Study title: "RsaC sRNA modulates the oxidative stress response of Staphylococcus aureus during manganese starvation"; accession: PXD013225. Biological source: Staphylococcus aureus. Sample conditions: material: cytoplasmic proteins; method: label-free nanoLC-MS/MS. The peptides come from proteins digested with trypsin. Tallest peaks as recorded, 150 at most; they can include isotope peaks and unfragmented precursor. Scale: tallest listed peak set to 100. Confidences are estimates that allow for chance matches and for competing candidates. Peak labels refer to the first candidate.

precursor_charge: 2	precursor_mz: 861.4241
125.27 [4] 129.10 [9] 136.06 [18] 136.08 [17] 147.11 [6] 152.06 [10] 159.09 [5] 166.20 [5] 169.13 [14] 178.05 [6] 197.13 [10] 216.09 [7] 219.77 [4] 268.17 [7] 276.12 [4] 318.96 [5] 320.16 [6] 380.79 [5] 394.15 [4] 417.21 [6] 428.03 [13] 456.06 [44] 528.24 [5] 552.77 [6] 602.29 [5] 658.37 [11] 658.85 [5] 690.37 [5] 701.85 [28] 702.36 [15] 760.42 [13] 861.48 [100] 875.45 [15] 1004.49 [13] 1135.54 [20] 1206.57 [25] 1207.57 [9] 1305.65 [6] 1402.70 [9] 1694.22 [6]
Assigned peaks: 147.11: y1; 760.42: y7; 875.45: y8; 1004.49: y9; 1135.54: y10; 1206.57: y11; 1305.65: y12; 1402.70: y13; 701.85: y13 2+; 320.16: b3; 417.21: b4; 129.10: a2; 169.13: int. PV-CO; 197.13: int. PV; 268.17: int. PVA; 136.08: imm Y; 702.36: y13 2+ isotope; 1207.57: y11 isotope
First choice: VGYPVAMEN(deam)GAEEVKK [secure, 99%]
Mass error: -0.3 ppm
Share of listed intensity explained: 45%
Bonds covered: 8 of 15
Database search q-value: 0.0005
Stretches of unproven order: V1-Y3, G10-K15